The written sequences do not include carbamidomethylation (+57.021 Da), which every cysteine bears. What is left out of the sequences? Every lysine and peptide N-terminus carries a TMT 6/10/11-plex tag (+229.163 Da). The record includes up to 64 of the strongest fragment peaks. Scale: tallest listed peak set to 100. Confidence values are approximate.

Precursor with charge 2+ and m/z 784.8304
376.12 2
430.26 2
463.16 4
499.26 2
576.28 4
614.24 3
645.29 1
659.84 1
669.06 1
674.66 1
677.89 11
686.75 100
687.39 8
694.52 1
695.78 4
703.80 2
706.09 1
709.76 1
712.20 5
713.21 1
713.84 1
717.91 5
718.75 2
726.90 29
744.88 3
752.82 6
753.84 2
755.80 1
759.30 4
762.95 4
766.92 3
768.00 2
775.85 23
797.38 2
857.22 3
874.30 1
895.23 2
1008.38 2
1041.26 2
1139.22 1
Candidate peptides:
  TVS(+79.97)DNS(+79.97)LSNSR	almost certain, 98%
Molecular formula: C53[13C]4H100N17[15N]O29P2 | Calculated monoisotopic mass: 1567.6483 Da | Precursor error: -1.3 ppm | Bond coverage: 4 of 10 | Observed mass: 1567.646 Da | Residues the ladder does not order: T1-D4, N5-S6, N9-R11
Annotated peaks:
775.85 precursor-H2O++
712.20 b(4)
759.30 y(7)-H3PO4
463.16 y(4)
576.28 y(5)
614.24 b(4)-H3PO4
857.22 y(7)
1008.38 b(7)-H3PO4
499.26 b(3)-H3PO4
376.12 y(3)
895.23 b(6)-H3PO4
1041.26 y(9)-H3PO4
713.21 b(4) iso1
874.30 y(8)-H3PO4
645.29 y(6)-H3PO4

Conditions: This sample is of Homo sapiens origin. The sample: material: liver biopsy; clinical group: chronic hepatitis C virus infection; treatment: before and after direct-acting antiviral therapy mixed in TMT plex. Spectrometer: Orbitrap Fusion. Fragment masses are of low resolution, good to about 0.5 m/z.